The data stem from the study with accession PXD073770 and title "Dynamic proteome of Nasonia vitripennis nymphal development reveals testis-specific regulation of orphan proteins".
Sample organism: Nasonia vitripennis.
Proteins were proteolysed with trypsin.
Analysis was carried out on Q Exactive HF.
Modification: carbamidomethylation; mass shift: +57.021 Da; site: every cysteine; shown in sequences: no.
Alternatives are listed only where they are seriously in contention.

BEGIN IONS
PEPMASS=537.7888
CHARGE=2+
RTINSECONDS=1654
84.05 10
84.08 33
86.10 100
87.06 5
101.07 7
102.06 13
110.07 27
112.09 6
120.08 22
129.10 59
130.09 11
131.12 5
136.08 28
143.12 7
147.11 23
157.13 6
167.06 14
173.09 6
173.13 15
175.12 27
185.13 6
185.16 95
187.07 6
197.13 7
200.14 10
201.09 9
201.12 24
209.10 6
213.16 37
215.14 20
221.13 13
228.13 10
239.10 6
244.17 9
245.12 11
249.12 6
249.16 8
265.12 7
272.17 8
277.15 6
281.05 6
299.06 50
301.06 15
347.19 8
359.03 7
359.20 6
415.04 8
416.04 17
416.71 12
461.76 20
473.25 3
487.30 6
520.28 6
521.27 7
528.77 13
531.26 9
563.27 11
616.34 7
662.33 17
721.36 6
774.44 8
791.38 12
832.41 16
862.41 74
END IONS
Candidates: {"VIAEVSEAEK": "99%"}
Mods: none
Theoretical neutral mass: 1073.5605 Da
Precursor error: +2.4 ppm
Intensity explained: 47%
Backbone bonds with an ion: 6 of 9
Species: Nasonia vitripennis
Precursor neutral mass: 1073.563 Da
Stretches of unproven order: V1-I2, S6-E7, A8-E9
Peak assignments: 84.05 = imm. E-18, 84.08 = imm. K-17, 86.10 = imm. L/I, 102.06 = imm. E, 129.10 = y1-18, 130.09 = y1-17, 147.11 = y1, 185.16 = a2, 213.16 = b2, 347.19 = y3, 563.27 = y5, 662.33 = y6, 791.38 = y7, 862.41 = y8